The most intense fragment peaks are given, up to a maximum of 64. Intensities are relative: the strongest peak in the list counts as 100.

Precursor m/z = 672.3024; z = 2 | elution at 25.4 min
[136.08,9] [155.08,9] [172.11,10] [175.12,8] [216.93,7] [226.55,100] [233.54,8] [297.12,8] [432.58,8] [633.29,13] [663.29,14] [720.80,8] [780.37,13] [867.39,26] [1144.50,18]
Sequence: QAGGYSFEGSNAR [fairly high, 90%]
Molecular formula: C56H82N18O21
Calculated monoisotopic mass: 1342.5902 Da
Precursor error: +0.0 ppm
Explained intensity: 46%
Bond coverage: 5 of 12
Source protein: ADF-H domain-containing protein (FOMPIDRAFT_1039320, S8FY92)
Observed mass: 1342.590 Da
Order taken from the database: Q1-A2, G3-Y5, E8-A12
Fragment matches: 136.08 = imm. Y | 172.11 = a2 | 175.12 = y1 | 297.12 = b4-NH3 | 633.29 = y6 | 663.29 = prec-H2O(2+) | 780.37 = y7 | 867.39 = y8 | 1144.50 = y11

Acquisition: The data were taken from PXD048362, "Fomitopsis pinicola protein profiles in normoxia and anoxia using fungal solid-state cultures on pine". Species sampled: Fomitopsis pinicola. enzyme=trypsin. Which instrument? Orbitrap Exploris 480.